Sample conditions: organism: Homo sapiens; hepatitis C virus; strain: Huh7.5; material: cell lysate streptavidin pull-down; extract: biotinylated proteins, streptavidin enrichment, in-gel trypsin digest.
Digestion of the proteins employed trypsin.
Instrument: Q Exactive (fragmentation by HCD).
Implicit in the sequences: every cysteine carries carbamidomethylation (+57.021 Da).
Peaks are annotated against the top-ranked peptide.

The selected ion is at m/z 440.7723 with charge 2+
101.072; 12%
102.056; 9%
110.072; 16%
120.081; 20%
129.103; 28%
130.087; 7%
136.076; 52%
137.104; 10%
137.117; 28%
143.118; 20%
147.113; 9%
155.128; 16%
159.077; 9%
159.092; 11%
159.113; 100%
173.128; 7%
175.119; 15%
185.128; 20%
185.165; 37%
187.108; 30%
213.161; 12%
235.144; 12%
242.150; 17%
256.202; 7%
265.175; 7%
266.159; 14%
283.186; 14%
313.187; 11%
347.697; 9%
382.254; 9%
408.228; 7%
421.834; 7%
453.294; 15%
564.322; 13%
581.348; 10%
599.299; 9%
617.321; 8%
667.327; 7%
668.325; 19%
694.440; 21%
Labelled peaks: immonium Q = 101.072 | y1-H2O = 137.117 | y1 = 155.128 | a2 = 159.113 | b2 = 187.108 | y2-H2O = 265.175 | y2-NH3 = 266.159 | y2 = 283.186 | internal LQA = 313.187 | y3 = 382.254 | y4 = 453.294 | y5-NH3 = 564.322 | y5 = 581.348 | y6 = 694.440
Ranked matches:
1. SVLQAVQK[Label:13C(6)15N(2)] (confidence 0.50)
2. SVIQAVQK[Label:13C(6)15N(2)] (confidence 0.50)
The sequence fits with Ile and with Leu.
Measured neutral mass: 879.530 Da